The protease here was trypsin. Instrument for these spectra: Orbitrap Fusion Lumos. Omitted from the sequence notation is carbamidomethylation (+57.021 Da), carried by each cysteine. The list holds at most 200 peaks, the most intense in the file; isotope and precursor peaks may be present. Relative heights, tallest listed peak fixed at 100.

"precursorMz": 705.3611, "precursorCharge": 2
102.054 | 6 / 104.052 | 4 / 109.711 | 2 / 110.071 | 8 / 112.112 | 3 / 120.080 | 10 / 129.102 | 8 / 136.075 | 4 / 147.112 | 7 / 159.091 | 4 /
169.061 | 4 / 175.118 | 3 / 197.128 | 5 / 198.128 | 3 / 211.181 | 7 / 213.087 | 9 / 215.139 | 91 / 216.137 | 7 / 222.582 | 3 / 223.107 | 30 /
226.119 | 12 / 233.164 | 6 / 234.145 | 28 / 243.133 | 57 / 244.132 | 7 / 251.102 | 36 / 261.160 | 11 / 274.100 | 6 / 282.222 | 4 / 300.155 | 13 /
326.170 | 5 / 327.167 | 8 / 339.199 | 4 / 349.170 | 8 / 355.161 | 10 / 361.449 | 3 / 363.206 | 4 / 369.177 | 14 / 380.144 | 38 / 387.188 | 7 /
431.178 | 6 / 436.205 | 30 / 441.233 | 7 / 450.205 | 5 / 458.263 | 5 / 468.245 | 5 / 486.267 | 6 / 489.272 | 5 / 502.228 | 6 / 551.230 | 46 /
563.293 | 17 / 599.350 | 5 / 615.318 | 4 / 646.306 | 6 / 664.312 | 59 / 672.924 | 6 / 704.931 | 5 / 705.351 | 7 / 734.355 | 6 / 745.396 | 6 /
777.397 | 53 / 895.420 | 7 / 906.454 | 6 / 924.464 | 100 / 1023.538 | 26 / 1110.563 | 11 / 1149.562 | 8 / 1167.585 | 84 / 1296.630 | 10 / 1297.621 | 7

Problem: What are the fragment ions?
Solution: 102.054 immonium E; 120.080 immonium F; 129.102 y(1)-H2O; 147.112 y(1); 215.139 a(2); 233.164 internal-FL-CO; 234.145 y(2); 243.133 b(2); 261.160 internal-FL; 274.100 internal-EGS; 300.155 b(3); 349.170 y(3); 369.177 b(4)-H2O; 387.188 b(4); 431.178 internal-LDSD; 436.205 y(4); 468.245 b(5)-H2O; 489.272 internal-FLLD; 551.230 y(5); 646.306 y(6)-H2O; 664.312 y(6); 777.397 y(7); 906.454 y(8)-H2O; 924.464 y(8); 1023.538 y(9); 1110.563 y(10); 1167.585 y(11); 1296.630 y(12)

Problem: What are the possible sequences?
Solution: LEGSVFLLDSDSK
ID confidence: 0.99

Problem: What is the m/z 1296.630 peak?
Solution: The annotation at m/z 1296.630 is y(12), which stands for the last 12 residues (EGSVFLLDSDSK), charge 1+.